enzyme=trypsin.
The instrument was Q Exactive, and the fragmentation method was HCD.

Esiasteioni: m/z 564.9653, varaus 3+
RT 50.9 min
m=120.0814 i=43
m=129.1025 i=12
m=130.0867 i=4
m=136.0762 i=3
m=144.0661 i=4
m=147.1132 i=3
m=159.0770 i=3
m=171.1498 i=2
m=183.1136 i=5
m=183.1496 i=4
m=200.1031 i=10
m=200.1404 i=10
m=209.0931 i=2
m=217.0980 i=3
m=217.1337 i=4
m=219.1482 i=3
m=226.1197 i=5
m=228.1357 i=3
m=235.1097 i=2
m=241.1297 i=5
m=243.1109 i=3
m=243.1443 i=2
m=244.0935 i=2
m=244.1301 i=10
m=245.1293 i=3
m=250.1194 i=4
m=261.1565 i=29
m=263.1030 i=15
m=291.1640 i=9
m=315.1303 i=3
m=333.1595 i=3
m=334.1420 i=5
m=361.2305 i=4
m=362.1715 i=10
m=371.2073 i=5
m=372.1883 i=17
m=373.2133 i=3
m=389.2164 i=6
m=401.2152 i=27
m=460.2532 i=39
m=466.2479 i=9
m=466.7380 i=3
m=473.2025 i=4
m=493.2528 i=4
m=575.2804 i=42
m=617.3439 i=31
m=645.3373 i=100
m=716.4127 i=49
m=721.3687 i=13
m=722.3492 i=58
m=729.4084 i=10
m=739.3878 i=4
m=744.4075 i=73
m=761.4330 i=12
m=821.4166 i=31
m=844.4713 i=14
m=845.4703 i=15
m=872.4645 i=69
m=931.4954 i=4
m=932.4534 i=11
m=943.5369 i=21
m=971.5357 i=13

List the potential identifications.
[Acetyl]-TTRPFVQVFDAQNK
Match confidence: 99%
Alternatives: none close

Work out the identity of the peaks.
imm F 120.0814, y1-H2O 129.1025, y1-NH3 130.0867, b1 144.0661, y1 147.1132, internal-AQ 200.1031, internal-VQ-CO 200.1404, internal-PF-CO 217.1337, internal-VQ 228.1357, internal-FD-CO 235.1097, internal-QN 243.1109, y2-H2O 243.1443, y2-NH3 244.1301, internal-PF 245.1293, y2 261.1565, internal-FD 263.1030, internal-DAQ 315.1303, internal-FDA 334.1420, internal-VFD 362.1715, y3-H2O 371.2073, y3-NH3 372.1883, y3 389.2164, b3 401.2152, y4 460.2532, y5 575.2804, a5 617.3439, b5 645.3373, a6 716.4127, y6 722.3492, b6 744.4075, y7 821.4166, a7 844.4713, a7 13C 845.4703, b7 872.4645, y8-NH3 932.4534, a8 943.5369, b8 971.5357

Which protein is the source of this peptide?
Large ribosomal subunit protein uL4 (rpl4, Q54Z69), residues 2 to 15.

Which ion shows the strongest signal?
You are looking at b5 at m/z 645.3373, which corresponds to the first 5 residues (TTRPF), charge 1+.